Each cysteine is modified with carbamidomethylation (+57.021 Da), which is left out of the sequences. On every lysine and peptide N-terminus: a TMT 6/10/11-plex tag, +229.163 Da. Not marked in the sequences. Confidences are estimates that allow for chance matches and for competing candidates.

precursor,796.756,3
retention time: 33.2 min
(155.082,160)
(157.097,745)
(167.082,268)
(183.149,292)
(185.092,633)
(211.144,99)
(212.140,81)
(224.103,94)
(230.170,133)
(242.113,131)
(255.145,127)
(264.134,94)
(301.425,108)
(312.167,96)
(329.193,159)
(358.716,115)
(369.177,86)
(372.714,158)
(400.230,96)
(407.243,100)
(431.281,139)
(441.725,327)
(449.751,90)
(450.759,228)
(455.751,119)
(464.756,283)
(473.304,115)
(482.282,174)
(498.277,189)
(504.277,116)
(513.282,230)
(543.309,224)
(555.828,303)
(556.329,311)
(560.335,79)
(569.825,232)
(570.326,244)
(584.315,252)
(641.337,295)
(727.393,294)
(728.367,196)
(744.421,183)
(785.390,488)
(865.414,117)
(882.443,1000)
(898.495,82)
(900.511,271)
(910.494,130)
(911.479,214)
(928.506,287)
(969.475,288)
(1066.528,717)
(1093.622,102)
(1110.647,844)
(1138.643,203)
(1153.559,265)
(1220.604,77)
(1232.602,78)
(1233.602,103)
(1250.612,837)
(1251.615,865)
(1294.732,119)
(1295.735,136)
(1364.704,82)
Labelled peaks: y10 = 882.443, y14 M+1 = 1251.615, a9 = 1110.647, y14 = 1250.612, internal SP-CO = 157.097, y12 = 1066.528, internal SP = 185.092, y9 = 785.390, y10 2+ = 441.725, y7 = 641.337, b5-NH3 = 727.393, internal PL-CO = 183.149, y11 = 969.475, b7 = 928.506, b7 2+ = 464.756, a7 = 900.511, internal SP-H2O = 167.082, y13 = 1153.559, y6 = 584.315, b9 2+ M+1 = 570.326, b9 2+ = 569.825, b8 2+ = 513.282, b3-NH3 = 543.309, b7-NH3 = 911.479, b9 = 1138.643, y8 = 728.367, b5 = 744.421, internal PG = 155.082, y3 = 329.193, b5 2+ = 372.714, tag ion = 230.170, internal SPG = 242.113, b7-H2O = 910.494, y2-NH3 = 255.145, b7-H2O 2+ = 455.751, y10-NH3 = 865.414, b8-H2O 2+ = 504.277, b2 = 473.304, y14-H2O M+1 = 1233.602, internal PL = 211.144, y4 = 400.230, y3-NH3 = 312.167, internal SPG-H2O = 224.103, internal SPSP = 369.177, b3 = 560.335, y14-H2O = 1232.602
Top hit: SRSPSPSPLPSPSPGSGPSAGPR
Match confidence: 0.99
Mods: only the fixed ones
Molecular formula: C99[13C]4H167N30[15N]O34
Calculated monoisotopic mass: 2387.2396 Da
Explained intensity: 84%
Protein match: SH3 and multiple ankyrin repeat domains protein 3 (Shank3, Q4ACU6)
Observed mass: 2387.246 Da

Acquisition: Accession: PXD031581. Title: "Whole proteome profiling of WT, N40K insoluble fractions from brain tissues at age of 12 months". Derived from Mus musculus. Experimental condition: run type: fraction series; material: hippocampus; time: 12 months of age; extract: RIPA-insoluble fraction (8 M urea, 2% SDS); tmt mix: wild type and N40K transgenic; fraction: 34. Cleavage enzyme: trypsin. Measured on Q Exactive HF (HCD).